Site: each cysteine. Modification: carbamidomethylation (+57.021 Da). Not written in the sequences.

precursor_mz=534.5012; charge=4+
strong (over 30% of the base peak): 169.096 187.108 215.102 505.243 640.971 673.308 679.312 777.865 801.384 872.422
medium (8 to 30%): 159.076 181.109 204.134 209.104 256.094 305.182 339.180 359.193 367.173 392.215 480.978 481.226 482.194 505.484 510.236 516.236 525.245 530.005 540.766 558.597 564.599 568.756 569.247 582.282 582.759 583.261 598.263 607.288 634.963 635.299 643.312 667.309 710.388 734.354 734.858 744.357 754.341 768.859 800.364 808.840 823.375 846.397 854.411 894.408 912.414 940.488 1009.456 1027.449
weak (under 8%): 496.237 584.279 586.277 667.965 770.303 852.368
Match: VDTGAHSGSGVSAHAGTGGHSTGK
Confidence: almost certain, 99%
Mods: none | Calculated mass: 2133.9788 Da | Intensity explained: 63% | Bonds covered: 16 of 23 | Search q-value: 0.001 | Precursor neutral mass: 2133.976 Da | Order not fixed by the main ion series: G4-A5, G8-V11, G18-H20, G23-K24
Annotated peaks: y23+++ = 679.312; y22+++ = 640.971; y9 = 801.384; y10 = 872.422; b2 = 215.102; a2 = 187.108; y11++ = 505.243; y18++ = 777.865; y23-H2O++ = 1009.456; y19+++ = 564.599; y3 = 305.182; y4 = 392.215; y17++ isotope = 734.858; y21+++ = 607.288; y19++ = 846.397; y22++++ = 480.978; internal AH = 209.104; y17++ = 734.354; y7 = 643.312; y2 = 204.134; y18-H2O++ = 768.859; y10-H2O = 854.411; internal TGAH = 367.173; y12++ = 540.766; y22++++ isotope = 481.226; internal AH-CO = 181.109; p-H2O++++ = 530.005; y8 = 744.357; internal TG = 159.076; y13++ = 584.279; y11-H2O++ = 496.237

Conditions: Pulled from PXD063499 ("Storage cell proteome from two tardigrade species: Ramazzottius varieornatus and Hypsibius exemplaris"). Species in the dataset: Ramazzottius varieornatus and Hypsibius exemplaris. Two tardigrade species with different desiccation tolerance were compared by proteomics of their isolated storage cells, aiming to identify protein differences that could explain the tolerance disparity. Storage cells were isolated from starved adult animals of each species. The sample: material: storage cells; treatment: starved 48 h. For digestion, trypsin was used. The mass spectrometer used was Orbitrap Exploris 480, with HCD as the fragmentation method.